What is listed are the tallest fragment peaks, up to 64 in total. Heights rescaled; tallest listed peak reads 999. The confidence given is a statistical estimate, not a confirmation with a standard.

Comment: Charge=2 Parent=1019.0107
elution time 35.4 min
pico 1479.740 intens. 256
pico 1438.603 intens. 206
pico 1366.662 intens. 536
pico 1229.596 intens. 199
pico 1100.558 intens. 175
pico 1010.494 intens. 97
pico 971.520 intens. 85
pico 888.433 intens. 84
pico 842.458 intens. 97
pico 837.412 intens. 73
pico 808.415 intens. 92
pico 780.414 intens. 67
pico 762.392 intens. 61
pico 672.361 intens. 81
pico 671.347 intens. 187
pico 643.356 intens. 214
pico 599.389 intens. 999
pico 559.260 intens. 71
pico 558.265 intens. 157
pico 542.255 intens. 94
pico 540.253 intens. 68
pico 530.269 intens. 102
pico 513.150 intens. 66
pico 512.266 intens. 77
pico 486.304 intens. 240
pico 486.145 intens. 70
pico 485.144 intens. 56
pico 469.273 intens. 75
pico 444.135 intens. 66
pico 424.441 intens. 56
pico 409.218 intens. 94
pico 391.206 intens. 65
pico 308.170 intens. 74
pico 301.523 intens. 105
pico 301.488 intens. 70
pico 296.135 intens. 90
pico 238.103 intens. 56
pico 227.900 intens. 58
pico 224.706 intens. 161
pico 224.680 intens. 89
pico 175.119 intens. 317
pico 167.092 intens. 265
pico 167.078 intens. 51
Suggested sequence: VYTH(+57.02)LHEEEGADLPTIR
Confidence: toss-up
Close rivals: (+57.02)-VYTHLHEEEGADLPTIR (long shot)
The doubt is over which residue is modified.
Measured neutral mass: 2036.007 Da
Fragment ions, taking the likeliest candidate:
- 175.12: y1
- 296.14: int TH(+57.02)
- 308.17: int H(+57.02)L
- 391.21: int TH(+57.02)L-H2O
- 409.22: int TH(+57.02)L
- 469.27: y4-NH3
- 486.30: y4
- 530.27: a4
- 540.25: b4-H2O
- 558.27: b4
- 599.39: y5
- 643.36: a5
- 671.35: b5
- 780.41: a6
- 808.42: b6
- 837.41: y14++
- 842.46: y8
- 971.52: y9
- 1010.49: precursor-NH3++
- 1100.56: y10
- 1229.60: y11
- 1366.66: y12
- 1438.60: b12
- 1479.74: y13

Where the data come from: The sample was taken from Streptomyces peucetius subsp. caesius. Cleaved with trypsin. Acquisition details: instrument Q Exactive HF, fragmentation HCD.